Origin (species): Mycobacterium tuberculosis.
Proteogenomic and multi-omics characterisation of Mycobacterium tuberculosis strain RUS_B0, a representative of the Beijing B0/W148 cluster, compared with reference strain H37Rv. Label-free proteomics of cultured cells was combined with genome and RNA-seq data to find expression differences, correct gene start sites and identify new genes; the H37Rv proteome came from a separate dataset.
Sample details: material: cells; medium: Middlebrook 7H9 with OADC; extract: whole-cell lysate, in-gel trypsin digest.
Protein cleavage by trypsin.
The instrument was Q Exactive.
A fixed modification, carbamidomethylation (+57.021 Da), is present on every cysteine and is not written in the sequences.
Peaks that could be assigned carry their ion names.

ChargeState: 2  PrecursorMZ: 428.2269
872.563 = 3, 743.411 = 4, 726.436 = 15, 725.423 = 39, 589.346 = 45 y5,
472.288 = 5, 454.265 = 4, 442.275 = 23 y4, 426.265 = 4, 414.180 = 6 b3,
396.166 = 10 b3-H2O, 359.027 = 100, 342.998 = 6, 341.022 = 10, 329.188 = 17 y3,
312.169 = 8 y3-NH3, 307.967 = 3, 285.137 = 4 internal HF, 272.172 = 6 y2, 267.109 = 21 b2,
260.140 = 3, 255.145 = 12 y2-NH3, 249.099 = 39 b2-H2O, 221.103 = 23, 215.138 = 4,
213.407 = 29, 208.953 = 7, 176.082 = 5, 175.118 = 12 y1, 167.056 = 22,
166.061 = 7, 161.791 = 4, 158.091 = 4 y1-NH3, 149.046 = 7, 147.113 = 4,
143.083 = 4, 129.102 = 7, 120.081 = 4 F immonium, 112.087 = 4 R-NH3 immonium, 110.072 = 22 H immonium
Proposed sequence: EHFLGPR (99%)
Modifications: none
Error: -0.7 ppm
Share of listed intensity explained: 43%
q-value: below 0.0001
Residues the ladder does not order: E1-H2